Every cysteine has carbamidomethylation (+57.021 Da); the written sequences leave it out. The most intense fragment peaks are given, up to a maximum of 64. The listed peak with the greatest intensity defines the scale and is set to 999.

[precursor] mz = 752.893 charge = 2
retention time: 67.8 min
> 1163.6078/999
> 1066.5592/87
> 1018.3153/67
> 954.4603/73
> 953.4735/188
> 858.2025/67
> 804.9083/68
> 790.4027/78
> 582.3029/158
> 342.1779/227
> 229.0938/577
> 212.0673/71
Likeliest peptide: NNLPLYEQASVTR - highly likely
Mods: none; Bonds covered: 5 of 12
Fragment matches: {"212.0673": "b2-17", "229.0938": "b2", "342.1779": "b3", "582.3029": "y10^2", "790.4027": "y7", "953.4735": "y8", "954.4603": "b8-18", "1066.5592": "y9", "1163.6078": "y10"}

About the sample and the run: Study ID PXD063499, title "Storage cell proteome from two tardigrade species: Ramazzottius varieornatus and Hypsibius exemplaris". Species listed for the study: Ramazzottius varieornatus and Hypsibius exemplaris. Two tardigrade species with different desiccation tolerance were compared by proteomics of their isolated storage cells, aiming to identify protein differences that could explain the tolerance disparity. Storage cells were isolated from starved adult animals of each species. The sample: material: storage cells; treatment: starved 48 h. Peptides were produced with trypsin as the protease. Mass spectrometer: Orbitrap Exploris 480. Fragmentation method: HCD.